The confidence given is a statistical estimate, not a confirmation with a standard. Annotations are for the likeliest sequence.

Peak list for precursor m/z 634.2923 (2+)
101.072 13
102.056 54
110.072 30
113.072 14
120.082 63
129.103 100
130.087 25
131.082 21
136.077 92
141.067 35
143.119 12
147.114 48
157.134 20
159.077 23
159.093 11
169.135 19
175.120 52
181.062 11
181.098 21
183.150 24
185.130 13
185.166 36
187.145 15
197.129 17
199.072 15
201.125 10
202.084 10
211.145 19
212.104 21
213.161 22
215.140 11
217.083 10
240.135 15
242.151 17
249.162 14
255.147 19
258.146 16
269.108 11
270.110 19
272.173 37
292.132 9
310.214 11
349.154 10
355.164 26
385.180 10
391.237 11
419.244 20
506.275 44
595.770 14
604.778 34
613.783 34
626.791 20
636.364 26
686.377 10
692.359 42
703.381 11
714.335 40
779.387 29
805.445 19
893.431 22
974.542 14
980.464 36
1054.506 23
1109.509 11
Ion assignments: imm. E = 102.056; imm. F = 120.082; a2 = 131.082; b2-H2O = 141.067; b2 = 159.077; imm. W = 159.093; y1 = 175.120; y2-NH3 = 255.147; b3-H2O = 270.110; y2 = 272.173; y3 = 419.244; y4 = 506.275; y5 = 692.359; y6 = 779.387; y7 = 893.431; y8 = 980.464; y9 = 1109.509
Putative IDs:
1. GTESNSWSFPR [99%]
Modifications: none; Formula: C55H78N16O19; Mass error: +5.6 ppm; Cleavages seen: 9 of 10; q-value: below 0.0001; From protein: Decapping enzyme complex catalytic subunit (DCP2, A0A1D8PTQ2)

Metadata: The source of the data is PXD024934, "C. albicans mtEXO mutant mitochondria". Species sampled: Candida albicans. Sample details: material: isolated mitochondria; extract: FASP trypsin digest. Enzyme used for proteolysis: trypsin. Which instrument and fragmentation? LTQ Orbitrap Elite and HCD.